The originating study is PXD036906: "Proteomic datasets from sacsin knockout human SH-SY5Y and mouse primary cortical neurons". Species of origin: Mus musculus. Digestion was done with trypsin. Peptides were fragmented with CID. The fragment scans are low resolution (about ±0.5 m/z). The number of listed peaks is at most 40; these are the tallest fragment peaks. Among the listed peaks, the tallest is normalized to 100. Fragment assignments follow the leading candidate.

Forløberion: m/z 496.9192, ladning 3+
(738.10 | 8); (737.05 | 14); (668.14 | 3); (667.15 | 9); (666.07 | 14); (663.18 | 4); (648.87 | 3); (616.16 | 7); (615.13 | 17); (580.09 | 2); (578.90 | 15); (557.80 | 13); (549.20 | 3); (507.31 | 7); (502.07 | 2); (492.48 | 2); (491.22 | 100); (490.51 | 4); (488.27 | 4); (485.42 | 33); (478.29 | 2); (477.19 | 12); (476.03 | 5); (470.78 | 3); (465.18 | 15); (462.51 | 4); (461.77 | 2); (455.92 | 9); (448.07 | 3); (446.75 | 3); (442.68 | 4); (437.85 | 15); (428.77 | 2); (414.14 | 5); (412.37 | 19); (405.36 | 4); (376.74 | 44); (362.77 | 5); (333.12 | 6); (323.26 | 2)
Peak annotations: 333.12 = y3 | 376.74 = b5++ | 412.37 = b6++ | 437.85 = y8++ | 448.07 = y4 | 455.92 = b7++ | 502.07 = b3 | 578.90 = y5 or b9++ | 615.13 = b4 | 616.16 = b4 iso1 | 666.07 = y6 | 737.05 = y7 | 738.10 = y7 iso1
Candidate peptides:
* [TMT6plex]-NASIHASMDSAR	0.98
Modifications: a TMT 6/10/11-plex tag on the N-terminus | Chemical formula: C57[13C]4H102N19[15N]O21S | Calculated mass: 1487.7354 Da | Precursor mass error: +0.3 ppm | From protein: Phospholipid phosphatase-related protein type 4 (Plppr4, Q7TME0) | Protein positions: 433-444 | Observed mass: 1487.736 Da